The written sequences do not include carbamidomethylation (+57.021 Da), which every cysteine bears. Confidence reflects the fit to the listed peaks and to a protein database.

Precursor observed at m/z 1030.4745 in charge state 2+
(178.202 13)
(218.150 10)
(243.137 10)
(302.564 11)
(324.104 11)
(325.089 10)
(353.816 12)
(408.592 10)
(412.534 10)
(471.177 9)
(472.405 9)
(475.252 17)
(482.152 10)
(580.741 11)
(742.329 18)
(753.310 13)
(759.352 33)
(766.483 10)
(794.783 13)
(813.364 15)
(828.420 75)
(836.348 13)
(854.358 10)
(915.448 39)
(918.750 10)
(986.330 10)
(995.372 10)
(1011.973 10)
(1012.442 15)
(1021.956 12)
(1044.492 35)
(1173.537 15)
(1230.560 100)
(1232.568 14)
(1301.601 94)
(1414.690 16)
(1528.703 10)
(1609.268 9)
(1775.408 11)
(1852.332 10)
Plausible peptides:
1. SSLEDNLAGEESPQQGAEAK (confidence 0.99)
Modifications: none
Molecular formula: C83H134N24O37
Calculated mass: 2058.9342 Da
Share of listed intensity explained: 63%
Backbone bonds with an ion: 10 of 19
Residues whose order the peaks leave open: S1-D5, P13-Q15, G16-E18, A19-K20
Assigned peaks:
1230.56 y12
1301.60 y13
828.42 y8
915.45 y9
1044.49 y10
759.35 b7
742.33 b7-NH3
475.25 y5
1414.69 y14
1173.54 y11
813.36 b8-NH3
1021.96 parent-NH3^2+
1528.70 y15
218.15 y2

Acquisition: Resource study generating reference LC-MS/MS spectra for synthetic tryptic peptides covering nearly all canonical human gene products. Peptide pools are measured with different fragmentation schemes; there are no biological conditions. Note that fragmentation was by HCD. These are synthetic peptides, not a digest.